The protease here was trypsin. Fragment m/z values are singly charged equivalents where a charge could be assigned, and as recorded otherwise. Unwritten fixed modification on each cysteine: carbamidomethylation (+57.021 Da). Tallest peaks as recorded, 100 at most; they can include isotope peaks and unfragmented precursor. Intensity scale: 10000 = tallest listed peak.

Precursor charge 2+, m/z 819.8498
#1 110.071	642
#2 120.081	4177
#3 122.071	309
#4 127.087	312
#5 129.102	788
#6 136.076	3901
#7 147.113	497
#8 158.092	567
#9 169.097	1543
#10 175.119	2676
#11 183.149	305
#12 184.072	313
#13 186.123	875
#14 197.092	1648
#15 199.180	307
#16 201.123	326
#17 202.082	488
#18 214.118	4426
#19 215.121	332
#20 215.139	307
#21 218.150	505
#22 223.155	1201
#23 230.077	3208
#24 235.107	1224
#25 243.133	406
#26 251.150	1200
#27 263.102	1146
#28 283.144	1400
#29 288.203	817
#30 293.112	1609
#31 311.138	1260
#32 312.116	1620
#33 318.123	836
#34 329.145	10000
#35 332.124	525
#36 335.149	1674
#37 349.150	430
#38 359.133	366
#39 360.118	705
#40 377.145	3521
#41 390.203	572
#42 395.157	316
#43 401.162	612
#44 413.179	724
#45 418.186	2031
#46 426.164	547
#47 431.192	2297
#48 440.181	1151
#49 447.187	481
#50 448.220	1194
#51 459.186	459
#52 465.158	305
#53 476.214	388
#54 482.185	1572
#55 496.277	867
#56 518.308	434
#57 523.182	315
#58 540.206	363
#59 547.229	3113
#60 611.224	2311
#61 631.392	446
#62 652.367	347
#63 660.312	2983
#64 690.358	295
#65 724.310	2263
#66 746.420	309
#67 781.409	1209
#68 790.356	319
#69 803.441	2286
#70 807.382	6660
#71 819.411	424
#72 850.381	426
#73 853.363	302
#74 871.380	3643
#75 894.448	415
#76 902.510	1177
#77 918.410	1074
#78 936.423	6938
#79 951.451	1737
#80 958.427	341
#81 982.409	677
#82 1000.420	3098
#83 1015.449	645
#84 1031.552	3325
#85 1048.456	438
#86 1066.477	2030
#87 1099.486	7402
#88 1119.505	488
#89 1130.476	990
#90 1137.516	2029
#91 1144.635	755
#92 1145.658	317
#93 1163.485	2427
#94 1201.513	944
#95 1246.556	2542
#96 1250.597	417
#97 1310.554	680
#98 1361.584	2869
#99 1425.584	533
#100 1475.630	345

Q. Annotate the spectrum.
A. 175.119 [y1], 335.149 [y2], 482.185 [y3], 611.224 [y4], 724.310 [y5], 871.380 [y6], 1000.420 [y7], 1163.485 [y8], 1310.554 [y9], 1425.584 [y10], 214.118 [b2], 329.145 [b3], 476.214 [b4], 158.092 [y1-NH3], 318.123 [y2-NH3], 418.186 [y3-CH4SO], 465.158 [y3-NH3], 547.229 [y4-CH4SO], 660.312 [y5-CH4SO], 807.382 [y6-CH4SO], 853.363 [y6-H2O], 936.423 [y7-CH4SO], 982.409 [y7-H2O], 1099.486 [y8-CH4SO], 1246.556 [y9-CH4SO], 1361.584 [y10-CH4SO], 1475.630 [y11-CH4SO], 197.092 [b2-NH3], 311.138 [b3-H2O], 312.116 [b3-NH3], 459.186 [b4-NH3], 186.123 [a2], 448.220 [a4], 377.145 [internal-NDF], 390.203 [internal-EFL], 426.164 [internal-DFY], 440.181 [internal-FYE], 540.206 [internal-NDFY], 120.081 [F immonium], 136.076 [Y immonium], 215.121 [b2 13C]

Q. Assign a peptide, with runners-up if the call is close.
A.
#1 VNDFYEFLEM[+15.9949]CR, probability 99%

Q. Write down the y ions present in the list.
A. y1, y2, y3, y4, y5, y6, y7, y8, y9 and y10.

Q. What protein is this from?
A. Uncharacterized protein LOC118281166 (LOC118281166, A0A9R0E043, Spodoptera frugiperda), residues 81 to 92; it is shared, with other genes numbering 2.

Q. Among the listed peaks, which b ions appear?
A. b2, b3 and b4.

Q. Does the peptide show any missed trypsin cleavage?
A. The peptide contains none.